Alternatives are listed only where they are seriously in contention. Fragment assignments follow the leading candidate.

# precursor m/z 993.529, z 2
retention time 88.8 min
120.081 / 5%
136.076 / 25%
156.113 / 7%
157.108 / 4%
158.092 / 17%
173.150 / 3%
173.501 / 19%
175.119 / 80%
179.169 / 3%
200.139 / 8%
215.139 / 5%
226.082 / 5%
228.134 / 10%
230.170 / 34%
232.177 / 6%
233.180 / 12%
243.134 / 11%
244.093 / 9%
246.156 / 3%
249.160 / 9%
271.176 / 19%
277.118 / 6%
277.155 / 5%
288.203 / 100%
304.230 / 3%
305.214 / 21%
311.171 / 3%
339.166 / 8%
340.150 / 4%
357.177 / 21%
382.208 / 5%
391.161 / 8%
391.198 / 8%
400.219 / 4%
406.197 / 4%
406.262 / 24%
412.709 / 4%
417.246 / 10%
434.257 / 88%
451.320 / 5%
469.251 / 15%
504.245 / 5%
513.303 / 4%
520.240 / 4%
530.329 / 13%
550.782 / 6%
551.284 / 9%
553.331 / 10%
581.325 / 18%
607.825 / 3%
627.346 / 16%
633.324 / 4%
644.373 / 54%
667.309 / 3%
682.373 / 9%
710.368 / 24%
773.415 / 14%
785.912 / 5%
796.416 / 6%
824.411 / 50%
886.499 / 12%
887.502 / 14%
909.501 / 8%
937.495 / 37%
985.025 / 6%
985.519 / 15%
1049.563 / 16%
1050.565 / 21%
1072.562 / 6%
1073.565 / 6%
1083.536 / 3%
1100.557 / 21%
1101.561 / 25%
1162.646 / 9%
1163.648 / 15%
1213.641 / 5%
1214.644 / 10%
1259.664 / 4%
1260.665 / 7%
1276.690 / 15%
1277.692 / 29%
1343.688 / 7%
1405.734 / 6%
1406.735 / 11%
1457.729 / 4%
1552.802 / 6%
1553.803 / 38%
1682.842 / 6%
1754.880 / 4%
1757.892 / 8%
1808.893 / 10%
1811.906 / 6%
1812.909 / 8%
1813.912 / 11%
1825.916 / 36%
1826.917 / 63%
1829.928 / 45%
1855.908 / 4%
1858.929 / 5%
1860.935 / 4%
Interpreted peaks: y2+ = 288.203; b1+ = 434.257; y1+ = 175.119; y5+ = 644.373; b4+ = 824.411; b5+ = 937.495; b6+ M+1 = 1101.561; imm. Y = 136.076; a1+ = 406.262; b3+ = 710.368; whole tag = 305.214; b6+ = 1100.557; int ENL = 357.177; y2-NH3+ = 271.176; b2+ = 581.325; y1-NH3+ = 158.092; y5-NH3+ = 627.346; y8+ = 1049.563; y10+ = 1276.690; y6+ = 773.415; y7+ M+1 = 887.502; y4+ = 530.329; y7+ = 886.499; int IE = 243.134; int NL = 228.134; a2+ = 553.331; y3+ = 417.246; y9+ = 1162.646; int EN = 244.093; int LY-CO = 249.160; a3+ = 682.373; int FEN = 391.161; int NLY = 391.198; a5+ = 909.501; int NL-CO = 200.139; int ENL-H2O = 339.166; precursor-NH3++ = 985.025; y12+ = 1552.802; int FE = 277.118; a6+ M+1 = 1073.565; a6+ = 1072.562; y11+ = 1405.734; a4+ = 796.416; int IE-CO = 215.139; b7+ = 1213.641; int FENL = 504.245; imm. F = 120.081; int EN-H2O = 226.082; int LY = 277.155; int ENLY = 520.240; int YIE = 406.197; y3-NH3+ = 400.219; y1-H2O+ = 157.108; y4-NH3+ = 513.303; y10-NH3+ = 1259.664; b6-NH3+ = 1083.536
Candidates, best first: {"[TMTpro]-EFENLYIENLELR": "99%"}
Modified residues: a TMTpro tag on the N-terminus
Calculated mass: 1985.0430 Da
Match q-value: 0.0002
Source protein: WD repeat-containing protein 37 (Wdr37, A0ABK0LE87)
Protein's organism: Rattus norvegicus
Observed mass: 1985.043 Da

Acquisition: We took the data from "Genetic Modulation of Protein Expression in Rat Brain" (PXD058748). The sample analysed here came from Rattus norvegicus. Sample details: material: whole brain. The enzyme used for digestion was trypsin. Data were collected with HCD fragmentation on Orbitrap Fusion.